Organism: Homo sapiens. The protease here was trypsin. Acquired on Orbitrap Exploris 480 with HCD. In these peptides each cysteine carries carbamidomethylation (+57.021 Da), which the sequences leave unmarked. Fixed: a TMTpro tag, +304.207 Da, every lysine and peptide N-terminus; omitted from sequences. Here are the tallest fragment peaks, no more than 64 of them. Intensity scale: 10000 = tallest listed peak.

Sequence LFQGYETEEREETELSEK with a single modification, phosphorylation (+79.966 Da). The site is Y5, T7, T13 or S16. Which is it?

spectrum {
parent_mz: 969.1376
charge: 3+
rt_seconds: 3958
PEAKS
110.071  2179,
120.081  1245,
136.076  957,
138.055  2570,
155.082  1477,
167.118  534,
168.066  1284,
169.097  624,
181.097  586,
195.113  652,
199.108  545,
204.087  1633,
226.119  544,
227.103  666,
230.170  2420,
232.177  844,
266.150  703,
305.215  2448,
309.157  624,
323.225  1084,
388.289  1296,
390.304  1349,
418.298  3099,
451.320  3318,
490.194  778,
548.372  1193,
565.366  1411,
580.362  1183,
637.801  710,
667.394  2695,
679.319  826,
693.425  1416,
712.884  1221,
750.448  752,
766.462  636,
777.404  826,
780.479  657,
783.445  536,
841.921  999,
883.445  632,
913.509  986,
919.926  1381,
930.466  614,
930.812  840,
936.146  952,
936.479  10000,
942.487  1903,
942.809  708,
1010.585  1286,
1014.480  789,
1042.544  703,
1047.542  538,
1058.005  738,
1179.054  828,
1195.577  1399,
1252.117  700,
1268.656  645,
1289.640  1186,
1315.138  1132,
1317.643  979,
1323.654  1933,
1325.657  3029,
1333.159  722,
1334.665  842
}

The position is T7, as in LFQGYET(+79.97)EEREETELSEK. The evidence from b5 at 913.509 and b6 at 1042.544 fits T7 and not Y5. Placement on T7 fits y9^2 at 712.884, y10^2 at 777.404 and y11^2 at 841.921; placement on T13 does not. The observation of y3 at 667.394, y9^2 at 712.884 and y11^2 at 841.921 is consistent with T7 and inconsistent with S16.

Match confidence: very strong, 99%
Fragment assignments:
120.081,imm F
136.076,imm Y
305.215,intact tag
390.304,a1
418.298,b1
451.320,y1
565.366,b2
580.362,y2
667.394,y3
693.425,b3
712.884,y9^2
750.448,b4
777.404,y10^2
780.479,y4
841.921,y11^2
883.445,y12-H3PO4^2
913.509,b5
936.479,parent-H3PO4^3
1014.480,b14-H3PO4^2
1042.544,b6
1058.005,y15-H3PO4^2
1179.054,b17-H3PO4^2
1195.577,y17-H3PO4^2
1268.656,y8